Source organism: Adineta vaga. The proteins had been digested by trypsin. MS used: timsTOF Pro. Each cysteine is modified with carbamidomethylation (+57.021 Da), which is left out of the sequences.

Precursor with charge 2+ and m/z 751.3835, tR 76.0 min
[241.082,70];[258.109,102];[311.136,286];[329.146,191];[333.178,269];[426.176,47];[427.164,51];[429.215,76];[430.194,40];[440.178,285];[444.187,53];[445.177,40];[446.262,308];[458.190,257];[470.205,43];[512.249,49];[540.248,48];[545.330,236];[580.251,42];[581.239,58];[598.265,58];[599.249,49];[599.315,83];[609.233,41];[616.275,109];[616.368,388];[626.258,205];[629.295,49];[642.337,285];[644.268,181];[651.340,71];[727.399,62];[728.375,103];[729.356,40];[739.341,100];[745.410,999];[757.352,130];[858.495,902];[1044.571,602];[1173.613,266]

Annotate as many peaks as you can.
333.178 -> y_3+ +GEK; 446.262 -> y_4+ +I; 545.330 -> y_5+ +V; 616.368 -> y_6+ +A; 745.410 -> y_7+ +E; 858.495 -> y_8+ +I; 1044.571 -> y_9+ +W; 1173.613 -> y_10+ +E; 651.340 -> y_11++ +Q; 329.146 -> b_3+ +EAQ; 458.190 -> b_4+ +E; 644.268 -> b_5+ +W; 757.352 -> b_6+ +I; 727.399 -> y_7-H2O+; 642.337 -> y_11-H2O++; 311.136 -> b_3-H2O+; 440.178 -> b_4-H2O+; 626.258 -> b_5-H2O+; 739.341 -> b_6-H2O+; 430.194 -> a_4+; 616.275 -> a_5+; 729.356 -> a_6+; 258.109 -> int(QE); 426.176 -> int(QEW-H2O); 429.215 -> int(EWI); 444.187 -> int(QEW)

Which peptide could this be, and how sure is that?
EAQEWIEAVIGEK
Conf.: 99%

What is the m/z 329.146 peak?
The ion observed at m/z 329.146 is b_3+. It represents the first 3 residues (EAQ), charge 1+.

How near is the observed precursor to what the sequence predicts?
Calculation gives m/z 751.3803, hence an error of +4.3 ppm.

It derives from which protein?
Calponin-homology (CH) domain-containing protein (EDS130_LOCUS12131, A0A814CUG7, Adineta ricciae), residues 29 to 41; the same sequence is also encoded elsewhere (other genes: 10).